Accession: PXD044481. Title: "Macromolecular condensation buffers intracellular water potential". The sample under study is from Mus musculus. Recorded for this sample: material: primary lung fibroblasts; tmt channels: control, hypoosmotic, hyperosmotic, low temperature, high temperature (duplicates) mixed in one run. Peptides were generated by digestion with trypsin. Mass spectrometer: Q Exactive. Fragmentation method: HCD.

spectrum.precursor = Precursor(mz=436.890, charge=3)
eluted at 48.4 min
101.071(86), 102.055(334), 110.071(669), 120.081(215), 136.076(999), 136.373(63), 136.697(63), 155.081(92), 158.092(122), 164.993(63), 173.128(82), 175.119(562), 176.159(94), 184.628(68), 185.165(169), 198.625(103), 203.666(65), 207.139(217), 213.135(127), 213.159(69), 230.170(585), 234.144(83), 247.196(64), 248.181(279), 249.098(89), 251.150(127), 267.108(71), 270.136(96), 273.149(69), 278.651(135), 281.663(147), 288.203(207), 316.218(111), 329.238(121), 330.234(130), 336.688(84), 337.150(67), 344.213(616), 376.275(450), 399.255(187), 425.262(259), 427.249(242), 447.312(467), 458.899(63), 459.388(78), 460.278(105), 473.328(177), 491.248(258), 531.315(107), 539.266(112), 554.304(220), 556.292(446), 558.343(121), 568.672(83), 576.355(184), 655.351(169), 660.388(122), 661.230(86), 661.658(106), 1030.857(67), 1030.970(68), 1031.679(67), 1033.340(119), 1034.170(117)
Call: (tmt)-NM(ox)YTEHLR, probability 99%
Molecular formula: C53[13C]4H90N15[15N]O17S | Intensity explained: 46% | Backbone bonds with an ion: 7 of 7 | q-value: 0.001 | Taxon: Mus musculus | Neutral mass: 1307.648 Da | Order not fixed by the main ion series: none
Annotated peaks:
101.071(86) none, 102.055(334) immonium E, 110.071(669) immonium H, 120.081(215) none, 136.076(999) immonium Y, 136.373(63) none, 136.697(63) none, 155.081(92) none, 158.092(122) y1-NH3, 164.993(63) none, 173.128(82) none, 175.119(562) y1, 176.159(94) none, 184.628(68) none, 185.165(169) none, 198.625(103) none, 203.666(65) none, 207.139(217) none, 213.135(127) y3++, 213.159(69) none, 230.170(585) intact tag, 234.144(83) none, 247.196(64) none, 248.181(279) none, 249.098(89) none, 251.150(127) none, 267.108(71) none, 270.136(96) none, 273.149(69) none, 278.651(135) none, 281.663(147) none, 288.203(207) y2, 316.218(111) a1, 329.238(121) none, 330.234(130) none, 336.688(84) none, 337.150(67) none, 344.213(616) b1, 376.275(450) none, 399.255(187) none, 425.262(259) y3, 427.249(242) b2-CH4SO, 447.312(467) none, 458.899(63) none, 459.388(78) none, 460.278(105) none, 473.328(177) none, 491.248(258) b2, 531.315(107) none, 539.266(112) none, 554.304(220) y4, 556.292(446) none, 558.343(121) none, 568.672(83) none, 576.355(184) none, 655.351(169) y5, 660.388(122) none, 661.230(86) none, 661.658(106) none, 1030.857(67) none, 1030.970(68) none, 1031.679(67) none, 1033.340(119) none, 1034.170(117) none